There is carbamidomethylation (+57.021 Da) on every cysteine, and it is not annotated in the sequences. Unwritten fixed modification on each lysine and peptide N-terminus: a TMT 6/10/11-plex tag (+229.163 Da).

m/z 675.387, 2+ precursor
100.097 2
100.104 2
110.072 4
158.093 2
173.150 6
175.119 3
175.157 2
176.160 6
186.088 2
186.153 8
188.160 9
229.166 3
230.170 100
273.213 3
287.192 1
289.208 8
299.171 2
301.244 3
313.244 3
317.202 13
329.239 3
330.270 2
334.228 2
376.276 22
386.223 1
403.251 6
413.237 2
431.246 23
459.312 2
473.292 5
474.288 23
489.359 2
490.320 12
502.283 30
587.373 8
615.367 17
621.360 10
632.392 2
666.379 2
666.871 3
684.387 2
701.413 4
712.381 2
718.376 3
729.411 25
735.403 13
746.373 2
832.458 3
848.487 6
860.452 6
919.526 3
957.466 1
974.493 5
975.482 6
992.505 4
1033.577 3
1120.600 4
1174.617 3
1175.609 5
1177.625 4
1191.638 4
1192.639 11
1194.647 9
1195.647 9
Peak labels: y1 = 376.276, y2 = 490.320, y3 = 621.360, y4 = 735.403, y5 = 848.487, y6 = 919.526, y7 = 1033.577, b1 = 317.202, b2 = 431.246, b3 = 502.283, b4 = 615.367, b5 = 729.411, b6 = 860.452, b7 = 974.493, y2-NH3 = 473.292, y4-NH3 = 718.376, b2-H2O = 413.237, b5-NH3 = 712.381, b7-NH3 = 957.466, a1 = 289.208, a2 = 403.251, a3 = 474.288, a4 = 587.373, a5 = 701.413, a6 = 832.458, precursor-H2O++ = 666.379, precursor-NH3++ = 666.871, internal NA-CO = 158.093, internal NA = 186.088, internal NAL = 299.171, intact tag = 230.170
Best hit: SNALNMNK (very high)
Modifications: only the fixed ones; Formula: C51[13C]8H102N14[15N]2O17S; Monoisotopic mass: 1348.7539 Da; Backbone bonds with an ion: 7 of 7; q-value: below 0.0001; Taxon: Mus musculus; Observed mass: 1348.759 Da; Order not fixed by the main ion series: none

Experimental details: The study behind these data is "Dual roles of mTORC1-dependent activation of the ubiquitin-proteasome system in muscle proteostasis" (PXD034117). Source species: Mus musculus. Experimental condition: material: skeletal muscle. Enzyme used for proteolysis: trypsin. The mass spectrometer used for acquisition was Q Exactive HF.